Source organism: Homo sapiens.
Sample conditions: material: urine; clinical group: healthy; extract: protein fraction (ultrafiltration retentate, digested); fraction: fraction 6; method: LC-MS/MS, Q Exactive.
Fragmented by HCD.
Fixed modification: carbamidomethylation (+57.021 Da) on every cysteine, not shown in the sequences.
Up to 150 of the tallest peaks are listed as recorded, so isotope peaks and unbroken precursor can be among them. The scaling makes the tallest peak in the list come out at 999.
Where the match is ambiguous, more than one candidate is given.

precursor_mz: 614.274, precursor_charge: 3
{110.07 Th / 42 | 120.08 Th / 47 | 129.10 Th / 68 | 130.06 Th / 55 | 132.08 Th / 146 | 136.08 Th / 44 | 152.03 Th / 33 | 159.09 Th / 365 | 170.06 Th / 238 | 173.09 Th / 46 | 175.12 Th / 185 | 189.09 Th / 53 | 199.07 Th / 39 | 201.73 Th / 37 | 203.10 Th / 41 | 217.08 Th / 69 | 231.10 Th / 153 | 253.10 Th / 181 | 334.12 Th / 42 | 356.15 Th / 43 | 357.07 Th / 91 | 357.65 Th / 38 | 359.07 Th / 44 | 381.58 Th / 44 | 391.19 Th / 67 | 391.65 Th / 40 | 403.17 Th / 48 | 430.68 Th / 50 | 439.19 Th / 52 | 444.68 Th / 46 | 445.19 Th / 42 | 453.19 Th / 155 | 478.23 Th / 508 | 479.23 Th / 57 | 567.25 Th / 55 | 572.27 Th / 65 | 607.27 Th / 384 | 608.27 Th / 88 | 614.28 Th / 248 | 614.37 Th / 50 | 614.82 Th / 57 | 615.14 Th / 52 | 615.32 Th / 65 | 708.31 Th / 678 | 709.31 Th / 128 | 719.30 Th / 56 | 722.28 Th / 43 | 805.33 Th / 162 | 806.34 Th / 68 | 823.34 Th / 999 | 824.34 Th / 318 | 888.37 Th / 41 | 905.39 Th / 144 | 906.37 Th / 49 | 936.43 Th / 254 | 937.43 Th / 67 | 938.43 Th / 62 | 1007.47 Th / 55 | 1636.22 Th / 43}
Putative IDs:
- WM[Oxidation]KNEEALDTESSER [99%]
Formula: C75H117N21O31S
Calculated mass: 1839.7945 Da
Explained intensity: 71%
Bonds covered: 9 of 14
From protein: Neogenin (NEO1, Q92859)
Observed mass: 1839.800 Da
Identified fragments:
- imm W, 159.09
- y1, 175.12
- int DT-CO, 189.09
- int DT-H2O, 199.07
- int TE-CO, 203.10
- int DT, 217.08
- int TE, 231.10
- b2, 334.12
- y3, 391.19
- y7-H2O++, 403.17
- b7-NH3++, 444.68
- b7++, 453.19
- y4, 478.23
- y4 iso1, 479.23
- b9++, 567.25
- y5, 607.27
- y5 iso1, 608.27
- y6, 708.31
- y6 iso1, 709.31
- y7-H2O, 805.33
- y7-H2O iso1, 806.34
- y7, 823.34
- y7 iso1, 824.34
- b7, 905.39
- y8, 936.43
- y8 iso1, 937.43
- y8 iso2, 938.43
- y9, 1007.47